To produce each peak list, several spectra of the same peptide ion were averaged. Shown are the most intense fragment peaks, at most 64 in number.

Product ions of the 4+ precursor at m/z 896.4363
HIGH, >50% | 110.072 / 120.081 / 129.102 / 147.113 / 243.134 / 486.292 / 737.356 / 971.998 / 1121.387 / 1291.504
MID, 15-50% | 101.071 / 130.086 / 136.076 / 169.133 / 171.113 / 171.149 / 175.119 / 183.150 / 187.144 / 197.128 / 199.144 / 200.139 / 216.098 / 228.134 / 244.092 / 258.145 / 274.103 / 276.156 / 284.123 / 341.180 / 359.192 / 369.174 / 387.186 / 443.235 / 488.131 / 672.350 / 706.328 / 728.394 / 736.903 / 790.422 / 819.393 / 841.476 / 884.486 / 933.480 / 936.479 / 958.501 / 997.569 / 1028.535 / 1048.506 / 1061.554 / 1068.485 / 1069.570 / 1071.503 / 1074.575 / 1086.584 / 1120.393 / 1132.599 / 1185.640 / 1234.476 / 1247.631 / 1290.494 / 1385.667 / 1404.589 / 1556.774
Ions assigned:
immonium Q: 101.071
immonium H: 110.072
immonium F: 120.081
y1-H2O: 129.102
y1-NH3: 130.086
immonium Y: 136.076
y1: 147.113
b2: 243.134
int. DAG: 244.092
y2-H2O: 258.145
y2: 276.156
y4: 486.292
y6: 728.394
y7: 841.476
y17(2+): 936.479
y18(2+): 971.998
y19(2+): 1028.535
y9: 1061.554
y10: 1132.599
y11: 1247.631
y14: 1556.774
Ranked matches:
1. IEN[Deamidated]ATHAPVDFDTN[Deamidated]IATTITAHDAGYINQPLEK - highly likely, 90%
Formula: C157H240N40O56
Share of listed intensity explained: 40%
Bond coverage: 13 of 32
Taxon: Escherichia coli
Residues the ladder does not order: I1-E2, N3-N14, T17-I19, T20-H22, G25-Y26, N28-Q29, P30-L31

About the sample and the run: The analysed material came from Escherichia coli. Fragmentation mode: HCD.